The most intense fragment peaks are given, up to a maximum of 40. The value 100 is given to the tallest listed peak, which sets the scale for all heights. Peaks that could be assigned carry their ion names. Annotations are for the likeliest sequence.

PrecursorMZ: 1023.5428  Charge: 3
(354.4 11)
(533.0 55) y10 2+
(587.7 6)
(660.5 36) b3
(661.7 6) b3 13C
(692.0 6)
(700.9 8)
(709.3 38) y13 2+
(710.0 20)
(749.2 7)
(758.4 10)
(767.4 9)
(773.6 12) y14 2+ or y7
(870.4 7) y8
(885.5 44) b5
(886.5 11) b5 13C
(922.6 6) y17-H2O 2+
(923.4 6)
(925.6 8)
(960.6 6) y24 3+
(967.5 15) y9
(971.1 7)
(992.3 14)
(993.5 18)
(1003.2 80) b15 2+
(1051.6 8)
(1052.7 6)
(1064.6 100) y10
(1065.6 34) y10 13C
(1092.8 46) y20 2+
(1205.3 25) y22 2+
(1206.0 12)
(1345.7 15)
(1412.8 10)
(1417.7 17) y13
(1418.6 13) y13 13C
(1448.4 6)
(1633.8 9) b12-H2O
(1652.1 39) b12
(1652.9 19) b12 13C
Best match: (ac)-M(ox)LK(tmt)PQPPQQTSQPQQPPPTQQAVAR (90%)
PTMs: acetylation on the N-terminus, oxidation on M1 and a TMT 6/10/11-plex tag on K3
Theoretical neutral mass: 3067.6076 Da
Mass error: -0.3 ppm
Bonds covered: 7 of 24
Order not fixed by the main ion series: L2-K3, P4-Q5, P6-Q12, P13-Q15, P18-R25

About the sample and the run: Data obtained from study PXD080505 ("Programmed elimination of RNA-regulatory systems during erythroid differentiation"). Organisms in this study: Homo sapiens and Mus musculus. Experimental condition: material: sorted blood reticulocytes; method: TMT multiplexed, SPS-MS3 with FAIMS; fraction: BPRP fraction 06. Cleaved with trypsin. The fragments were produced by CID. Expect fragment mass errors of up to 0.5 m/z.